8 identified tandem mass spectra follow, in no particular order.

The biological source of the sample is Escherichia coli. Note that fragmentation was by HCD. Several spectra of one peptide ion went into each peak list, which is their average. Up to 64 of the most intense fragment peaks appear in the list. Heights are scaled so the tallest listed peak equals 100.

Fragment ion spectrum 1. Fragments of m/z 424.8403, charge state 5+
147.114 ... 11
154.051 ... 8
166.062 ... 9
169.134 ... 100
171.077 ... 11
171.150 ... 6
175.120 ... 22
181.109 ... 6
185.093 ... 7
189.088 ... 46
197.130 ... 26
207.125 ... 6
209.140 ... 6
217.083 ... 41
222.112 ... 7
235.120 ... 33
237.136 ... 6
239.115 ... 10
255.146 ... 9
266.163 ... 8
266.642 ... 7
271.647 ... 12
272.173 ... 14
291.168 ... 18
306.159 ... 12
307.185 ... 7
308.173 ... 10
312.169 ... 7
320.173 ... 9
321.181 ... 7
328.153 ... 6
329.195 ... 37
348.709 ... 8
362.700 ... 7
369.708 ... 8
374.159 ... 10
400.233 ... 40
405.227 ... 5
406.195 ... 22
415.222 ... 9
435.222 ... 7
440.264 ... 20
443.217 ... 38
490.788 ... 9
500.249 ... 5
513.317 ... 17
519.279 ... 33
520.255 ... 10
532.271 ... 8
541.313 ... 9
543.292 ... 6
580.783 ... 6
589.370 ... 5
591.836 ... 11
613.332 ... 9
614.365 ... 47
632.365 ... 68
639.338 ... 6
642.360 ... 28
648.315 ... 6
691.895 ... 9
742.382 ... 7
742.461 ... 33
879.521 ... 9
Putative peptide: PVPHAHVVTTTTHKTLAGPR 0.99
Fragment ions: 169.134 = a2, 175.120 = y1, 197.130 = b2, 207.125 = PH-CO internal, 209.140 = HV-CO internal, 235.120 = PH internal, 237.136 = HV internal, 239.115 = TH internal, 255.146 = y2-NH3, 266.163 = HK internal, 272.173 = y2, 306.159 = PHA internal, 308.173 = AHV internal, 312.169 = y3-NH3, 320.173 = b6 2+, 329.195 = y3, 369.708 = b7 2+, 400.233 = y4, 405.227 = VPHA internal, 440.264 = y8 2+, 443.217 = PHAH internal, 490.788 = y9 2+, 513.317 = y5, 541.313 = y10 2+, 591.836 = y11 2+, 614.365 = y6, 639.338 = b6, 642.360 = y12 2+, 691.895 = y13 2+, 742.461 = y7, 879.521 = y8

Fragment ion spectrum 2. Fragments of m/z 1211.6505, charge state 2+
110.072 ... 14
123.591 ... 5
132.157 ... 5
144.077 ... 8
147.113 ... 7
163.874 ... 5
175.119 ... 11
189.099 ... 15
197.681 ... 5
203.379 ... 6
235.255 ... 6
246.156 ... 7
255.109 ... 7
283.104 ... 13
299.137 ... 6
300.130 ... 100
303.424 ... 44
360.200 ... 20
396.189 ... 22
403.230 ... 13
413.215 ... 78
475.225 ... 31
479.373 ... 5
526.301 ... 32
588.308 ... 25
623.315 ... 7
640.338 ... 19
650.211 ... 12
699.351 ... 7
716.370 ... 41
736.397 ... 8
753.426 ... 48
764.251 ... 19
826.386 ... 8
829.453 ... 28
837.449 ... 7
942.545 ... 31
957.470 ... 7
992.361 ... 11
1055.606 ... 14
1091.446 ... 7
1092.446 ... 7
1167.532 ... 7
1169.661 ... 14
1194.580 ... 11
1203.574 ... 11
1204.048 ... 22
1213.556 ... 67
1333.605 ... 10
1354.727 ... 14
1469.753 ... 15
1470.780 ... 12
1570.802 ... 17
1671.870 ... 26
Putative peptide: Q[-17.0265]N[+0.9840]KILTATVDNANILLQIDNAR 0.98
Fragment ions: 175.119 = y1, 246.156 = y2, 300.130 = NAN internal, 360.200 = y3, 413.215 = NANI internal, 475.225 = y4, 588.308 = y5, 699.351 = y6-NH3, 716.370 = y6, 736.397 = b7-NH3, 753.426 = b7, 829.453 = y7, 837.449 = b8-NH3, 942.545 = y8, 1055.606 = y9, 1169.661 = y10, 1354.727 = y12, 1469.753 = y13, 1470.780 = y13 13C

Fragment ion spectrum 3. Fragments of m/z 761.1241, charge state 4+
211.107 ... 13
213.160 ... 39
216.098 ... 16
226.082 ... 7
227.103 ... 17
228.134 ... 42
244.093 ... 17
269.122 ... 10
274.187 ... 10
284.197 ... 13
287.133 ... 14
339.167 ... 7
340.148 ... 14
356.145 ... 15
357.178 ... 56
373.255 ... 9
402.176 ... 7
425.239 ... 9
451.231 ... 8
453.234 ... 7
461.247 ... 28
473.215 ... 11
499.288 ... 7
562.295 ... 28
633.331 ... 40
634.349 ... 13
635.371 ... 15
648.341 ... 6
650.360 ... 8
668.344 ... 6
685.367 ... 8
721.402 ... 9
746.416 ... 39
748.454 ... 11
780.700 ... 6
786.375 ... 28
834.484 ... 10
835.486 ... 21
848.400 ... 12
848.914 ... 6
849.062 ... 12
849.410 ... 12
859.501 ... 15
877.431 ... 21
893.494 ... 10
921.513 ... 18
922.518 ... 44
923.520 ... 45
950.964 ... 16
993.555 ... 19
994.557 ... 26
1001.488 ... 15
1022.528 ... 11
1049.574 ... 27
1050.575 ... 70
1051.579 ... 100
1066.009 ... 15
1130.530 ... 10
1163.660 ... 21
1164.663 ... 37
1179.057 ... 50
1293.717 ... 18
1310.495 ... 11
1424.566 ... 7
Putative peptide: QN[+0.9840]RPFRLTGDSGEYTC[+57.0215]DALIIATGASAR 0.90
Fragment ions: 216.098 = a2, 226.082 = b2-H2O, 244.093 = b2, 461.247 = y5, 562.295 = y6, 633.331 = y7, 746.416 = y8, 859.501 = y9

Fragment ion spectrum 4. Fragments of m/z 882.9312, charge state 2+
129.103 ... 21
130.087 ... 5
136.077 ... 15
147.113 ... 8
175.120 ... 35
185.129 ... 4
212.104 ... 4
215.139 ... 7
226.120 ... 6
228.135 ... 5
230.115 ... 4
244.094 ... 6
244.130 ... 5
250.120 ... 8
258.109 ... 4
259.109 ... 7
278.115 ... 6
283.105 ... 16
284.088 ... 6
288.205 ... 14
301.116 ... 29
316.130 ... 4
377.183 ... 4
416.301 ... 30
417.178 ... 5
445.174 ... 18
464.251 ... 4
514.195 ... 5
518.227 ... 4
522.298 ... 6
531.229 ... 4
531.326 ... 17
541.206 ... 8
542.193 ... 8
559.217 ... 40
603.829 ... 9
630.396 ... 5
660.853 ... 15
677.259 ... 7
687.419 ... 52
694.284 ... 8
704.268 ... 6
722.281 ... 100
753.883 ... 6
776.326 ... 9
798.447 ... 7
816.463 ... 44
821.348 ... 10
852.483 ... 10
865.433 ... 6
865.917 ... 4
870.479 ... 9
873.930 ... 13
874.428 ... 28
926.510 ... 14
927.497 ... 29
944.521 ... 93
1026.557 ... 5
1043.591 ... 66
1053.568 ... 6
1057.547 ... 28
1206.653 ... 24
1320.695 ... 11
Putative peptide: Q[-17.0265]FGENYVQEGVDKIR 0.99
Fragment ions: 136.077 = Imm-Y, 175.120 = y1, 228.135 = VQ internal, 230.115 = QE-CO internal, 244.094 = EN internal, 244.130 = DK internal, 250.120 = NY-CO internal, 258.109 = QE internal, 259.109 = b2, 278.115 = NY internal, 283.105 = GEN-H2O internal, 288.205 = y2, 301.116 = GEN internal, 316.130 = b3, 377.183 = NYV internal, 416.301 = y3, 417.178 = a4, 445.174 = b4, 464.251 = y8-NH3 2+, 522.298 = y9 2+, 531.229 = a5, 531.326 = y4, 541.206 = b5-H2O, 542.193 = b5-NH3, 559.217 = b5, 603.829 = y10 2+, 630.396 = y5, 660.853 = y11 2+, 687.419 = y6, 694.284 = a6, 704.268 = b6-H2O, 722.281 = b6, 753.883 = y13 2+, 798.447 = y7-H2O, 816.463 = y7, 821.348 = b7, 873.930 = prec-H2O 2+, 874.428 = prec-NH3 2+, 926.510 = y8-H2O, 927.497 = y8-NH3, 944.521 = y8, 1026.557 = y9-NH3, 1043.591 = y9, 1206.653 = y10, 1320.695 = y11

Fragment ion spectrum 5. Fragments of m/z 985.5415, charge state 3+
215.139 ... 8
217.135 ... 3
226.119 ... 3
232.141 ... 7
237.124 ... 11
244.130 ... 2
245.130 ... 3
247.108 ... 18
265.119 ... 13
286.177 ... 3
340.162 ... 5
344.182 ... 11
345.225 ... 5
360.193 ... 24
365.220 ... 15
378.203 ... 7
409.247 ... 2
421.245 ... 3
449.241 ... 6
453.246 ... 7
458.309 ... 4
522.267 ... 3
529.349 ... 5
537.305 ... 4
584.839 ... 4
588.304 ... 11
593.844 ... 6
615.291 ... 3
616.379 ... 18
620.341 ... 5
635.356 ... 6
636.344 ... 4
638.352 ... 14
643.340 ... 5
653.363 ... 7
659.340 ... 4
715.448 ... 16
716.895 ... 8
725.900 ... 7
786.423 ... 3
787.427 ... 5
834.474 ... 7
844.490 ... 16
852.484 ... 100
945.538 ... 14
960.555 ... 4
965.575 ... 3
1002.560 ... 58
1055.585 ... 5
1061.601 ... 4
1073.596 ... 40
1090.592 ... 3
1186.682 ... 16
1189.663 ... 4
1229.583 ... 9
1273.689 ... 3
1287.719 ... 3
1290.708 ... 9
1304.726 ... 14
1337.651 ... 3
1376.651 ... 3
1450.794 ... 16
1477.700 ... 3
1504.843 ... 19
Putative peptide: RDVLLFVDNIYRYTLAGTEVSALLGR 0.99
Fragment ions: 215.139 = TL internal, 232.141 = y2, 237.124 = YT-CO internal, 247.108 = YT-H2O internal, 265.119 = YT internal, 286.177 = TLA internal, 345.225 = y3, 360.193 = YTL-H2O internal, 378.203 = YTL internal, 449.241 = YTLA internal, 458.309 = y4, 529.349 = y5, 537.305 = y11 2+, 593.844 = y12 2+, 616.379 = y6, 715.448 = y7, 716.895 = y14-H2O 2+, 725.900 = y14 2+, 844.490 = y8, 945.538 = y9, 1002.560 = y10, 1073.596 = y11, 1186.682 = y12, 1287.719 = y13, 1450.794 = y14, 1504.843 = b12

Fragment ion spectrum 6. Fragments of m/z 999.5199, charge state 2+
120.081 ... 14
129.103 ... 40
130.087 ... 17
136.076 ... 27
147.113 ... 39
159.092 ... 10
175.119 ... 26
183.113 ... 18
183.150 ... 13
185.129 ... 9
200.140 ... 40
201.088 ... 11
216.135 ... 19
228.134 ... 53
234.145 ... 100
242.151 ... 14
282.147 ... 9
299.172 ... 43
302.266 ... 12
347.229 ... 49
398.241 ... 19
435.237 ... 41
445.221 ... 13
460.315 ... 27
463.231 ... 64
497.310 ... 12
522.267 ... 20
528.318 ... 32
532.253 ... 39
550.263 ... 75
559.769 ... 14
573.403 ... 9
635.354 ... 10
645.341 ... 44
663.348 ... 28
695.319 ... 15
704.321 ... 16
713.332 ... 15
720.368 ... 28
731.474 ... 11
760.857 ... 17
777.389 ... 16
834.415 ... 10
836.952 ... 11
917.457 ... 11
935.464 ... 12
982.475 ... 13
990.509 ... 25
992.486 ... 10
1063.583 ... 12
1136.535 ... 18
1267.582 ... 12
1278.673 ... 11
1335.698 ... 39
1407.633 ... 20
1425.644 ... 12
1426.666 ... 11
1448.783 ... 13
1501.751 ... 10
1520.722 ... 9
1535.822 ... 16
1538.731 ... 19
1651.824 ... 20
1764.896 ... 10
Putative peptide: Q[-17.0265]LTHSLGGGTGSGMGTLLISK 0.99
Fragment ions: 129.103 = y1-H2O, 130.087 = y1-NH3, 147.113 = y1, 216.135 = y2-H2O, 228.134 = LGG internal, 234.145 = y2, 347.229 = y3, 435.237 = a4, 445.221 = b4-H2O, 460.315 = y4, 463.231 = b4, 522.267 = a5, 532.253 = b5-H2O, 550.263 = b5, 559.769 = b13-H2O 2+, 573.403 = y5, 635.354 = a6, 645.341 = b6-H2O, 663.348 = b6, 704.321 = b16-H2O 2+, 713.332 = b16 2+, 720.368 = b7, 731.474 = y7, 760.857 = b17-H2O 2+, 777.389 = b8, 834.415 = b9, 836.952 = y18 2+, 917.457 = b10-H2O, 935.464 = b10, 990.509 = prec-H2O 2+, 992.486 = b11, 1063.583 = y11, 1136.535 = b13, 1267.582 = b14, 1278.673 = y14, 1335.698 = y15, 1407.633 = b16-H2O, 1425.644 = b16, 1426.666 = b16 13C, 1448.783 = y16, 1520.722 = b17-H2O, 1535.822 = y17, 1538.731 = b17, 1651.824 = b18, 1764.896 = b19

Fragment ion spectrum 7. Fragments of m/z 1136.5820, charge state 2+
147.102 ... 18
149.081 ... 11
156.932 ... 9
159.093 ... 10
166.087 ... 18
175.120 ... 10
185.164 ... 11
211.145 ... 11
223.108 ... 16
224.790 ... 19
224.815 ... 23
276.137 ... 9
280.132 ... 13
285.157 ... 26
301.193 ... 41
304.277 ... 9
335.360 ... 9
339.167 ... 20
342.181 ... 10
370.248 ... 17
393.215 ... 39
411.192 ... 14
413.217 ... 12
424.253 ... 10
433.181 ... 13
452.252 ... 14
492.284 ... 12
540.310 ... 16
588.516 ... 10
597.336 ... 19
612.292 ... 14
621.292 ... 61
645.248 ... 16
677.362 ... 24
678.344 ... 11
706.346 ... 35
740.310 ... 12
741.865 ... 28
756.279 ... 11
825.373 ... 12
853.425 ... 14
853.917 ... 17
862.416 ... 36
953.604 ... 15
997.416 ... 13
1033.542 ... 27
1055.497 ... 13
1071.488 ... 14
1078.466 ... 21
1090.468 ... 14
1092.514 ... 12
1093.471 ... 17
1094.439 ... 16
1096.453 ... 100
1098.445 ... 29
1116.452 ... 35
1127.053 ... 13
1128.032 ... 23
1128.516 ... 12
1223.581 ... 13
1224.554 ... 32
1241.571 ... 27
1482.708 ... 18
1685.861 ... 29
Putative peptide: QVQIQGGDDSNVIGAIGGAVLGGF 0.90
Fragment ions: 166.087 = y1, 223.108 = y2, 280.132 = y3, 285.157 = GGAV internal, 339.167 = b3-NH3, 393.215 = y4, 452.252 = b4-NH3, 492.284 = y5, 597.336 = b5, 677.362 = y8, 1223.581 = b12-H2O, 1224.554 = b12-NH3, 1241.571 = b12, 1482.708 = b15

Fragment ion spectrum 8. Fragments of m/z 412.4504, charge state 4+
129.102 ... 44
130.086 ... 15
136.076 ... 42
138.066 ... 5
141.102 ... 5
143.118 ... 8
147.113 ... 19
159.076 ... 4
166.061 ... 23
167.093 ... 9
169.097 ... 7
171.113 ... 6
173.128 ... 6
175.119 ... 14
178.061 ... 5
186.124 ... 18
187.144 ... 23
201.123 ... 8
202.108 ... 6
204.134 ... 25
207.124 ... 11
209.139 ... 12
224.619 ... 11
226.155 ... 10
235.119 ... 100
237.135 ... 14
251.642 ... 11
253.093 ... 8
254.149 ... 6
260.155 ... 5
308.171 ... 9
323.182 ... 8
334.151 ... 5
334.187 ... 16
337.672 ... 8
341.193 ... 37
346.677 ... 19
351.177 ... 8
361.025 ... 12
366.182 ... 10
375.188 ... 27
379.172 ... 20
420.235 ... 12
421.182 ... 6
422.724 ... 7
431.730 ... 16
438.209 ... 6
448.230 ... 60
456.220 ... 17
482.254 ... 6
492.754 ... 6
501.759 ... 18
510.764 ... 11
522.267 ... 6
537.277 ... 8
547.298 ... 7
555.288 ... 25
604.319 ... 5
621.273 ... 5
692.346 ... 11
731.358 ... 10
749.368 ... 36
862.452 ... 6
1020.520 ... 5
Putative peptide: PHVNVGT[+79.9663]IGHVDHGK 0.99
Fragment ions: 129.102 = y1-H2O, 130.086 = y1-NH3, 143.118 = IG-CO internal, 147.113 = y1, 171.113 = IG internal, 186.124 = y2-H2O, 204.134 = y2, 207.124 = a2, 209.139 = HV-CO internal, 224.619 = b4 2+, 235.119 = b2, 237.135 = HV internal, 253.093 = DH internal, 308.171 = IGH internal, 323.182 = y3-H2O, 334.187 = b3, 337.672 = y6-H2O 2+, 341.193 = y3, 346.677 = y6 2+, 351.177 = HVN internal, 366.182 = y7-H2O 2+, 375.188 = y7 2+, 420.235 = a4, 422.724 = y8-H2O 2+, 431.730 = y8 2+, 438.209 = y4-H2O, 448.230 = b4, 456.220 = y4, 501.759 = y10-H3PO4 2+, 537.277 = y5-H2O, 547.298 = b5, 555.288 = y5, 604.319 = b6, 692.346 = y6, 731.358 = y7-H2O, 749.368 = y7, 862.452 = y8